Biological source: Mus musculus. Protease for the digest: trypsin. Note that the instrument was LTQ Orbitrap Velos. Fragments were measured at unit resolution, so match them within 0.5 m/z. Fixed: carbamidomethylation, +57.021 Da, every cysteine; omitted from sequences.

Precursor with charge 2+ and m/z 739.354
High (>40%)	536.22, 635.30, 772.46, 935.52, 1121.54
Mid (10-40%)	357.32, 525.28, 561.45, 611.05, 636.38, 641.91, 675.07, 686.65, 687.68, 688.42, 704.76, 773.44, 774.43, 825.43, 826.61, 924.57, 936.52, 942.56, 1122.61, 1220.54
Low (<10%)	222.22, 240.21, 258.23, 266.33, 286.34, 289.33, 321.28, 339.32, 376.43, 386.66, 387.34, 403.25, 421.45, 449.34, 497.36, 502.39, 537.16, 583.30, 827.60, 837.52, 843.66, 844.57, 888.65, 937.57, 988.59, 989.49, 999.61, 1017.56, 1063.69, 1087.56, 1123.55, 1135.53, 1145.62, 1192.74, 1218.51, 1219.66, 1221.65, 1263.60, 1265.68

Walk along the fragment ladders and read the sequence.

Given a precursor m/z of 739.354 and a charge of 2+, the neutral mass equals 1476.693 Da.

Beginning at water plus a proton (19.018), read the y ions from the C-terminus:
y2 289.33: +270.31 = a gap, perhaps N + R
y3 376.43: +87.10 = S
y4 536.22: +159.79 = C(+57.02)
y5 635.30: +99.08 = V
y6 772.46: +137.16 = H
y7 935.52: +163.06 = Y
y8 1121.54: +186.02 = W
y9 1220.54: +99.00 = V
Last y ion to whole peptide (MH+): 257.16 = a gap, perhaps A + W, or C(+57.02) + P, or E + K/Q, or R + T

b ions read from the N-terminal end; the starting point is a proton (1.007):
b2 258.23: +257.22 = a gap, perhaps A + W, or C(+57.02) + P, or E + K/Q, or R + T
b3 357.32: +99.09 = V
b ion 843.66: +486.34 = a stretch of undetermined residues
b ion 942.56: +98.90 = V

Result: <gap 257.22>VWYHVCS<gap 270.31>, incomplete where a mass is shown.

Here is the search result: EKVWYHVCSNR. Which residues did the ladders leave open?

Gap 257.22 -> EK (257.138)
Gap 270.31 -> NR (270.144)
Its calculated mass is 1476.693 Da, and the precursor gives 1476.693.

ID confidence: 0.99
Assigned peaks:
* 289.33 = y2 +NR
* 376.43 = y3 +S
* 536.22 = y4 +C
* 635.30 = y5 +V
* 772.46 = y6 +H
* 386.66 = y6++
* 935.52 = y7 +Y
* 1121.54 = y8 +W
* 561.45 = y8++
* 1220.54 = y9 +V
* 611.05 = y9++
* 675.07 = y10++ +K
* 258.23 = b2 +EK
* 357.32 = b3 +V
* 843.66 = b6 +WYH
* 942.56 = b7 +V
* 240.21 = b2-H2O
* 339.32 = b3-H2O
* 525.28 = b4-H2O
* 688.42 = b5-H2O
* 825.43 = b6-H2O
* 924.57 = b7-H2O
* 537.16 = y4 M+1
* 636.38 = y5 M+1
* 773.44 = y6 M+1
* 826.61 = b6-H2O M+1
* 844.57 = b6 M+1
* 936.52 = y7 M+1
* 1122.61 = y8 M+1
* 1221.65 = y9 M+1